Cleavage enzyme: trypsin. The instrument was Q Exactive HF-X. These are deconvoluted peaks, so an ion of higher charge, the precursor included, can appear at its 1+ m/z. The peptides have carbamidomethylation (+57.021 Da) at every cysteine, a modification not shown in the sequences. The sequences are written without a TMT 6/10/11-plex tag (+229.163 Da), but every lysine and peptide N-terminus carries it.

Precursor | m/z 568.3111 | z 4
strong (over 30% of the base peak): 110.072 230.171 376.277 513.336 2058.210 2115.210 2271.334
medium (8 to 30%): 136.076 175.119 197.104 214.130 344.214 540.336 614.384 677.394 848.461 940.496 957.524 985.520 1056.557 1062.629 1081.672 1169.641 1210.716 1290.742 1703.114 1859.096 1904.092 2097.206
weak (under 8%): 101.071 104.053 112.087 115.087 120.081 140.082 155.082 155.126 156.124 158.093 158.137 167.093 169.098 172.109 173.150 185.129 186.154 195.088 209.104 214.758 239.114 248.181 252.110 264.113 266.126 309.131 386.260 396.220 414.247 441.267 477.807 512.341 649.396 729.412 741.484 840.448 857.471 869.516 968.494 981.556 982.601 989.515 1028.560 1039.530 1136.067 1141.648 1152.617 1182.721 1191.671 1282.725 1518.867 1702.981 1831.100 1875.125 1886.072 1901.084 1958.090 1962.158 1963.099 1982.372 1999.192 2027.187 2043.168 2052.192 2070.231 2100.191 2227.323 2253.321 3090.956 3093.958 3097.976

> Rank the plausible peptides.
NPVHNGHALLMQDTHK - 99%

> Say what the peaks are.
intact tag = 230.171; imm H = 110.072; y1 = 376.277; y2 = 513.336; b8 = 1056.557; b1 = 344.214; a7 = 957.524; b7 = 985.520; b9 = 1169.641; y3 = 614.384; b3 = 540.336; b4 = 677.394; b6 = 848.461; b5++ = 396.220; b2 = 441.267; b10 = 1282.725; y4 = 729.412; b7-NH3 = 968.494; a3 = 512.341; a9 = 1141.648; b8-NH3 = 1039.530; y5-NH3 = 840.448; a8 = 1028.560; int. GHA = 266.126; b9-NH3 = 1152.617; imm Q = 101.071; a4 = 649.396; y5 = 857.471; imm M = 104.053; int. HNG = 309.131

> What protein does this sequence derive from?
Bifunctional 3'-phosphoadenosine 5'-phosphosulfate synthase 1 (PAPSS1, O43252), residues 422 to 437.

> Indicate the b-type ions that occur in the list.
b1, b2, b3, b4, b5, b6, b7, b8, b9 and b10.

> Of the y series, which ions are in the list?
y1, y2, y3, y4 and y5.

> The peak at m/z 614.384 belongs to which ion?
m/z 614.384 corresponds to y3, i.e. the last 3 residues (THK), charge 1+.